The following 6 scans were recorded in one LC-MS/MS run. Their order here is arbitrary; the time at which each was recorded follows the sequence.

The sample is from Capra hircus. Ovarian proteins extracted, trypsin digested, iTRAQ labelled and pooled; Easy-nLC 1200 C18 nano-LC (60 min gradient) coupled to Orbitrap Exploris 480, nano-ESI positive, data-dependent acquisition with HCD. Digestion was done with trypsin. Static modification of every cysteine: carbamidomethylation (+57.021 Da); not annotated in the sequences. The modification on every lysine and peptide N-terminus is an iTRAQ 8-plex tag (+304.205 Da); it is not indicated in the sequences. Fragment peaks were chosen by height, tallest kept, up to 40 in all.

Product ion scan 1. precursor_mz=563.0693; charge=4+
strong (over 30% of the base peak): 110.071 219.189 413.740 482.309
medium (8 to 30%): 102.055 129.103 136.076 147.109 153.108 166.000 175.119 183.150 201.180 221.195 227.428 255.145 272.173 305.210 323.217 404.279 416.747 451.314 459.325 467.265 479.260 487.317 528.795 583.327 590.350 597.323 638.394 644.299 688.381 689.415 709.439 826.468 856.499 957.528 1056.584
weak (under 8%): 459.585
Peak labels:
y1: 175.119
y2: 272.173
y4: 482.309
y6: 638.394
y7: 709.439
y8: 856.499
b1: 404.279
b3: 590.350
b4: 689.415
b5: 826.468
b5^2: 413.740
b6: 957.528
b6^2: 479.260
b7: 1056.584
b7^2: 528.795
b8^2: 597.323
y2-17: 255.145
b10-18^2: 688.381
E immonium: 102.055
H immonium: 110.071
cleaved tag: 305.210
Peptide candidates: {"VEGVHMVHVTFAGVPIPR": 0.99}
Elution time: 48.5 minutes

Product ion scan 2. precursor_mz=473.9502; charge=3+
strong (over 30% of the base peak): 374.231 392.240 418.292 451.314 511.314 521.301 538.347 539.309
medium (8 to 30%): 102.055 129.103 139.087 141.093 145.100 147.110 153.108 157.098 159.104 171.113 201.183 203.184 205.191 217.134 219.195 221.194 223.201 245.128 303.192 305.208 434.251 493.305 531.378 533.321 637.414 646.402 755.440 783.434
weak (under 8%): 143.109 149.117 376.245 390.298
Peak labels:
y1: 451.314
y2: 538.347
y3: 637.414
b1: 392.240
b2: 539.309
b4: 783.434
b2-18: 521.301
a2: 511.314
cleaved tag: 305.208
Peptide candidates: {"SFPFVSK": 0.98}
Elution time: 43.0 minutes

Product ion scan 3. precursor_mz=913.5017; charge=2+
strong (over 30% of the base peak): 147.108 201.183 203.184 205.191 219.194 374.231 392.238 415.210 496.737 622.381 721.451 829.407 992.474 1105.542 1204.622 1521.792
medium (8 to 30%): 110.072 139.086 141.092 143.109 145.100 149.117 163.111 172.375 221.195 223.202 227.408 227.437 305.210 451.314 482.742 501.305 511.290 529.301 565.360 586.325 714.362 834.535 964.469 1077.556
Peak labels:
y1: 451.314
y2: 565.360
y3: 622.381
y4: 721.451
y5: 834.535
b1: 392.238
b2: 529.301
b3: 586.325
b5: 829.407
b5^2: 415.210
b6: 992.474
b6^2: 496.737
b7: 1105.542
b8: 1204.622
b2-18: 511.290
a2: 501.305
a7: 1077.556
H immonium: 110.072
cleaved tag: 305.210
Peptide candidates: {"SHGQDYLVGNK": 0.99}
Elution time: 27.3 minutes

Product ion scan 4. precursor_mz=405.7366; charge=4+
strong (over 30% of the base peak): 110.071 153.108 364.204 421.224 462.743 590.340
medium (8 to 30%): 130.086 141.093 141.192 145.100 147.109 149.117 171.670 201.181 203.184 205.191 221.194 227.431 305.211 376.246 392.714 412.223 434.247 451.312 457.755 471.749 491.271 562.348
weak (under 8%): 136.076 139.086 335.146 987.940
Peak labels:
y1: 451.312
b1: 434.247
b2: 491.271
b3: 590.340
b4^2: 364.204
b5^2: 392.714
b6^2: 421.224
b7^2: 471.749
b6-18^2: 412.223
b7-18^2: 462.743
a3: 562.348
H immonium: 110.071
cleaved tag: 305.211
Peptide candidates: {"EGVHGGTLNK": 0.99}
Elution time: 23.1 minutes

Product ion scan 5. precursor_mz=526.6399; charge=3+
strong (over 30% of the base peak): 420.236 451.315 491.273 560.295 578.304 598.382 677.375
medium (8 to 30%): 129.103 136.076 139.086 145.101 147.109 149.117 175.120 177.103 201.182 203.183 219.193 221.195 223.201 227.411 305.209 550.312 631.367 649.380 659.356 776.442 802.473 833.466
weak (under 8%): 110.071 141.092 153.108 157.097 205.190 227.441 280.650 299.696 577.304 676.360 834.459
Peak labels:
y1: 451.315
y2: 598.382
y2^2: 299.696
y4: 802.473
b1: 420.236
b2: 491.273
b3: 578.304
b4: 677.375
b5: 776.442
b6: 833.466
b3-18: 560.295
b4-18: 659.356
a3: 550.312
a4: 649.380
int VG-28: 129.103
int VG: 157.097
cleaved tag: 305.209
Peptide candidates: {"DASVVGFFK": 0.99}
Elution time: 46.6 minutes

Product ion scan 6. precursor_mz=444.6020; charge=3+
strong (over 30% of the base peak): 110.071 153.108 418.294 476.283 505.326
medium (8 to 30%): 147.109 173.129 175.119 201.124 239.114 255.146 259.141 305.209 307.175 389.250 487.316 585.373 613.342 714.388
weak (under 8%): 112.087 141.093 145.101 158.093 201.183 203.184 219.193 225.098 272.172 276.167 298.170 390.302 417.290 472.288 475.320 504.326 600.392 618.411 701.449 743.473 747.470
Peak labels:
y1: 175.119
y2: 276.167
y3: 389.250
y4: 476.283
y5: 613.342
y5^2: 307.175
y6: 714.388
b1: 418.294
b2: 505.326
b3: 618.411
y1-17: 158.093
y2-17: 259.141
y5-18^2: 298.170
b2-18: 487.316
b4-18: 701.449
a1: 390.302
int SL-28: 173.129
int SL: 201.124
int HS: 225.098
int TH: 239.114
H immonium: 110.071
R-17 immonium: 112.087
Peptide candidates: {"ISLTHSLTR": 0.99}
Elution time: 34.2 minutes